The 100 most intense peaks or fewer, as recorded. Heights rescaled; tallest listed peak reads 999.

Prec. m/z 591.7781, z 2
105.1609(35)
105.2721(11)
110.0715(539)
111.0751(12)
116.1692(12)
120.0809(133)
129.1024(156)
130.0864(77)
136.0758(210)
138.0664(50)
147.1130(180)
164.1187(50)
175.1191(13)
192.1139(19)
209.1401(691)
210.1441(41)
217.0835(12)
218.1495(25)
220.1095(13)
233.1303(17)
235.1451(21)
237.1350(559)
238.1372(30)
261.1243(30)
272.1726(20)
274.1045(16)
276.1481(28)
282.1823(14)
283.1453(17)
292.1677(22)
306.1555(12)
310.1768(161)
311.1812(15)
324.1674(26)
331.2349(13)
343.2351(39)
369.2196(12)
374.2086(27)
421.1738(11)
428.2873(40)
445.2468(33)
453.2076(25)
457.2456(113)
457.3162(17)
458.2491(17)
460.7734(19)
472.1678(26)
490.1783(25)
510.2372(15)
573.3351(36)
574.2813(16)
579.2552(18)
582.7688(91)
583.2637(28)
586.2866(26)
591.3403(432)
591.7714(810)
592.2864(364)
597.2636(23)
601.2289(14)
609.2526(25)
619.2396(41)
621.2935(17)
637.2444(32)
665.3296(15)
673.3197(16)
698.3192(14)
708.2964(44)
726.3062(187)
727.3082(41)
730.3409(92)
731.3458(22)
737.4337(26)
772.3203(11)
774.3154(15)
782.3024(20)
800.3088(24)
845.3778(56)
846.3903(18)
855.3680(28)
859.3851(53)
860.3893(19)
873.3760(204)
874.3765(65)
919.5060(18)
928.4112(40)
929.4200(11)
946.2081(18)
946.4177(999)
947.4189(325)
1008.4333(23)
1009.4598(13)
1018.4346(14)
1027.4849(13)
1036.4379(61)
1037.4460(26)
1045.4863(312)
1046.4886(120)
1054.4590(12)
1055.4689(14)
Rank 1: HVSEGSEFYK [firm]
Modifications: none
Mass error: +5.4 ppm
Intensity explained: 69%
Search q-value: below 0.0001
Protein match: Coenzyme F390 synthetase (MMP0314, Q6M0F7)
Organism: Methanococcus maripaludis
Observed mass: 1181.542 Da
Ions assigned: y8 at 946.4177; a2 at 209.1401; b2 at 237.1350; imm. H at 110.0715; y8 M+1 at 947.4189; y9 at 1045.4863; imm. Y at 136.0758; b8 at 873.3760; b7 at 726.3062; y1 at 147.1130; y2 at 310.1768; y1-H2O at 129.1024; imm. F at 120.0809; y9 M+1 at 1046.4886; y3 at 457.2456; y6 at 730.3409; prec-H2O^2 at 582.7688; y1-NH3 at 130.0864; b8 M+1 at 874.3765; b9 at 1036.4379; a8 at 845.3778; y7 at 859.3851; b7-H2O at 708.2964; a2 M+1 at 210.1441; b7 M+1 at 727.3082; y8-H2O at 928.4112; b2 M+1 at 238.1372; b8-H2O at 855.3680; b3 at 324.1674; y4 at 586.2866; b9 M+1 at 1037.4460; b4 at 453.2076; b6 at 597.2636; y6 M+1 at 731.3458; y2-H2O at 292.1677; y7 M+1 at 860.3893; b6-H2O at 579.2552; y3 M+1 at 458.2491; internal SEG at 274.1045; y5 at 673.3197; y2 M+1 at 311.1812; b9-H2O at 1018.4346; internal SE at 217.0835; imm. H M+1 at 111.0751; b3-H2O at 306.1555; y8-H2O M+1 at 929.4200; internal GSEF at 421.1738

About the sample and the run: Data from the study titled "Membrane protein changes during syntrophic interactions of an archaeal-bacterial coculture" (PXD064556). The study's record names Nitratidesulfovibrio vulgaris str. Hildenborough and Methanococcus maripaludis S2. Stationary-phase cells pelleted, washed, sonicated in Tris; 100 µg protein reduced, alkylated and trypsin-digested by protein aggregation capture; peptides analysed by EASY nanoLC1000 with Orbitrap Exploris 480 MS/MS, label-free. Sample details: treatment: monoculture; material: whole cells; medium: CCMA medium, anaerobic, 37 °C; time: stationary phase. The digesting enzyme was trypsin. Spectra were recorded on Orbitrap Exploris 480 using HCD fragmentation.